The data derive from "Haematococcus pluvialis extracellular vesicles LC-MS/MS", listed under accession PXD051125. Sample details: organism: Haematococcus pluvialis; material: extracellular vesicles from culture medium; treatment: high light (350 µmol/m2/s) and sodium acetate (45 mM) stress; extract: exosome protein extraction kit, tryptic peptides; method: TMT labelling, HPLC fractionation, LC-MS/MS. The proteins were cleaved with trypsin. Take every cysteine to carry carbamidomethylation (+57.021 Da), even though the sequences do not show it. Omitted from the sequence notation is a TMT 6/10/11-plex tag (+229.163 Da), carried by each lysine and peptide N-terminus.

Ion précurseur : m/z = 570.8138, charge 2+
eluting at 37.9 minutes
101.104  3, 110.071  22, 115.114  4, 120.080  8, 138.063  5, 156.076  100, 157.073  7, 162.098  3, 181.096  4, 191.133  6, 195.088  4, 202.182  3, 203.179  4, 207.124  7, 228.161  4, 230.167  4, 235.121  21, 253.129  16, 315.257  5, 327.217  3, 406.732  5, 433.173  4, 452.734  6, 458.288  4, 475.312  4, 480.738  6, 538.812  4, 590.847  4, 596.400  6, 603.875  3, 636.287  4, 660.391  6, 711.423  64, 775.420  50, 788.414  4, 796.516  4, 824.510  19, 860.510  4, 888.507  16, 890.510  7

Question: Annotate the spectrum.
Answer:
- 156.076: y1 +H
- 253.129: y2 +P
- 660.391: b4
- 775.420: b5 +D
- 888.507: b6 +L
- 711.423: b5-64
- 824.510: b6-64
- 315.257: a1
- 860.510: a6
- 433.173: internal M(+15.99)GLD
- 110.071: H immonium
- 230.167: cleaved tag

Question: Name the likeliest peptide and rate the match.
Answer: IM(+15.99)GLDLPH - 95%

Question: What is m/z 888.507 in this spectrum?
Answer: For m/z 888.507, the assignment is b6: the first 6 residues (IMGLDL), charge 1+.

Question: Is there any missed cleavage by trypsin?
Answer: Count: 0.